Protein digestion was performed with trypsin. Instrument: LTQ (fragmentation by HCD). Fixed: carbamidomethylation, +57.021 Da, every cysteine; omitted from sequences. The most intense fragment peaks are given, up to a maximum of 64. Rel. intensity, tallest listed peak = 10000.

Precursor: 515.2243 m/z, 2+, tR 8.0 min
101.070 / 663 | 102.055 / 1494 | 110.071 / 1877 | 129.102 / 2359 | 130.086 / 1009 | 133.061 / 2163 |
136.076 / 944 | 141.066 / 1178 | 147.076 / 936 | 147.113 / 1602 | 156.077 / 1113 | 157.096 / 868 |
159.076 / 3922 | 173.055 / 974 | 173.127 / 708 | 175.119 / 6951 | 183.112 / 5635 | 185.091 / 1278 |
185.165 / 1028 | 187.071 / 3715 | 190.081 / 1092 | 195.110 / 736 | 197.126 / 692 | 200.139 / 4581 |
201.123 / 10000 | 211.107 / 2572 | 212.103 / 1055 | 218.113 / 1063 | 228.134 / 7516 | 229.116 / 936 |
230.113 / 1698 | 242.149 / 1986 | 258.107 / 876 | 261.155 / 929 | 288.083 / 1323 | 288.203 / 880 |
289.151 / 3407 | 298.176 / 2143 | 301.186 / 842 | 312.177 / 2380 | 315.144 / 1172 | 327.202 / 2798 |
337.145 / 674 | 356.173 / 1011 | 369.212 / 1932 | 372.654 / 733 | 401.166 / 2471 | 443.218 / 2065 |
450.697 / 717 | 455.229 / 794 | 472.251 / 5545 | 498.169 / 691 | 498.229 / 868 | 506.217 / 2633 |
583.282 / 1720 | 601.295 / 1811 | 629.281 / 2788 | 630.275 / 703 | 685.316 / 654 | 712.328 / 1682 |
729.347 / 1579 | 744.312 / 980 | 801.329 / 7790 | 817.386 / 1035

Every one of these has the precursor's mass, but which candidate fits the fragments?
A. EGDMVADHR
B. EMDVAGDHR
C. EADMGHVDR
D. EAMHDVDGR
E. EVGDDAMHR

E = EVGDDAMHR. b and y ions with a match: 4 for A, 3 for B, 2 for C, 2 for D and 10 for E.

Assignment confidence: 0.99
Fragment matches: a1 102.055, imm. H 110.071, y1 175.119, a2 201.123, b2-H2O 211.107, b2 229.116, int. GDD 288.083, y2 312.177, y5 2+ 315.144, y6 2+ 372.654, b4 401.166, y3 443.218, parent-H2O 2+ 506.217, y5 629.281, y6 744.312, y7 801.329